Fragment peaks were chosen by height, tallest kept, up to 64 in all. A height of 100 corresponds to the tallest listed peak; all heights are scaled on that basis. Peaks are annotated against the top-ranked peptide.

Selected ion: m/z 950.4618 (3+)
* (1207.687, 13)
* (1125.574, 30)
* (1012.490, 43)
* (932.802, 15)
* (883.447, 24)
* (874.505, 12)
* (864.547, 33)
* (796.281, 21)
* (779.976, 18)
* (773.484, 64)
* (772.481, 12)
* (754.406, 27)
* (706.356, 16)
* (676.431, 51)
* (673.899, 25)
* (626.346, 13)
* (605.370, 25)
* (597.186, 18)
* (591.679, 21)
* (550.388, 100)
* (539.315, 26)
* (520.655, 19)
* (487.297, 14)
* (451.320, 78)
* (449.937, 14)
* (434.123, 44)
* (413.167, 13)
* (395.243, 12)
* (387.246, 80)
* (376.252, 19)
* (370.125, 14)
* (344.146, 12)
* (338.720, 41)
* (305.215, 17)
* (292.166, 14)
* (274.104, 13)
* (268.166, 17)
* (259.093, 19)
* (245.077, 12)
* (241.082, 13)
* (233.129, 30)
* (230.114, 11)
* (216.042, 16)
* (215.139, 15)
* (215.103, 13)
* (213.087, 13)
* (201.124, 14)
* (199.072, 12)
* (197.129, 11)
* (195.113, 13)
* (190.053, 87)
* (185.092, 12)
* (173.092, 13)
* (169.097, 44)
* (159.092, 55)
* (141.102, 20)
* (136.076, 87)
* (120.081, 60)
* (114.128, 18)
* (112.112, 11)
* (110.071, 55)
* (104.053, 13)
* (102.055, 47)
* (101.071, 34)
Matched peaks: 550.388 is y2; 136.076 is immonium Y; 190.053 is b1; 451.320 is y1; 120.081 is immonium F; 102.055 is immonium E; 434.123 is b3; 101.071 is immonium Q; 864.547 is y5; 796.281 is b6; 597.186 is b4; 305.215 is intact tag; 370.125 is b3-CH4SO; 104.053 is immonium M; 1207.687 is y8; 344.146 is int VDE
Plausible peptides:
* [Acetyl]-M[Oxidation]EDYQAAEETAFVVDEVSNIVK[TMTpro] (0.90)
PTMs: acetylation on the N-terminus, oxidation on M1 and a TMTpro tag on K22 | Calculated monoisotopic mass: 2848.3649 Da | Precursor error: -0.5 ppm | Matched intensity: 38% | Cleavages seen: 8 of 21 | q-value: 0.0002 | Observed mass: 2848.364 Da | Residues whose order the peaks leave open: E2-D3, Q5-A6, A7-V14, D15-V17, S18-I20

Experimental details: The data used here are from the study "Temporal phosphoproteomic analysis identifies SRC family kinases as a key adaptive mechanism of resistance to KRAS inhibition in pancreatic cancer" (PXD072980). Source species: Homo sapiens. Experimental condition: strain: Panc 04.03; material: pancreatic cancer cells. Peptides were generated by digestion with trypsin. The spectra come from Orbitrap Exploris 480, and fragmentation was by HCD.